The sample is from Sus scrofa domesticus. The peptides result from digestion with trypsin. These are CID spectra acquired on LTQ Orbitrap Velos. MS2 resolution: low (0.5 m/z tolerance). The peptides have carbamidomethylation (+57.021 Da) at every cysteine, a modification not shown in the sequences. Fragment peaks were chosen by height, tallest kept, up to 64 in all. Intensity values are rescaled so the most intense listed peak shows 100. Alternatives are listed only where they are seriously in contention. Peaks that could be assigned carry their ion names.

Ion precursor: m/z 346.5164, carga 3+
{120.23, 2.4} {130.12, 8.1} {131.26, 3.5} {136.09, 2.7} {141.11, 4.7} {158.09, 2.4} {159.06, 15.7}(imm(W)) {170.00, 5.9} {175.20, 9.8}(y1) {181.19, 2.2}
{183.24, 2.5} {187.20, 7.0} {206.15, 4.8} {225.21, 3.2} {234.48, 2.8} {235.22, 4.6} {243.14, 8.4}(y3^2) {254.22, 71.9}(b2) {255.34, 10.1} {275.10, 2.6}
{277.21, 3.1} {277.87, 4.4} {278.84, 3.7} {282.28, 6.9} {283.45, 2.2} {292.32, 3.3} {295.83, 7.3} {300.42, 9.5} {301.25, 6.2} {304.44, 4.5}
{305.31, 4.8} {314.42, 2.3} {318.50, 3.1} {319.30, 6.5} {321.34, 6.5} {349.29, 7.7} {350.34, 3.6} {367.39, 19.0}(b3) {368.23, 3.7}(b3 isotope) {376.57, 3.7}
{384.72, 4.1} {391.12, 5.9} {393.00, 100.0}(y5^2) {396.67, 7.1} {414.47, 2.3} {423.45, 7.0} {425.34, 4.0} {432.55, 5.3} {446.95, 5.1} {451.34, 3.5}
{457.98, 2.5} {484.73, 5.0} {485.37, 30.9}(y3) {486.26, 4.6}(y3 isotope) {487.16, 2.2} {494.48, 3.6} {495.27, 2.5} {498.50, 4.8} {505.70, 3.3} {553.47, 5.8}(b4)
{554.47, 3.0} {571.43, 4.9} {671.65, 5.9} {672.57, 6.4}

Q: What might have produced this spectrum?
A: RPLWM(+15.99)YR - probable, 95%

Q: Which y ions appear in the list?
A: y1, y3 and y5.

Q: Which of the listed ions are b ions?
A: b2, b3 and b4.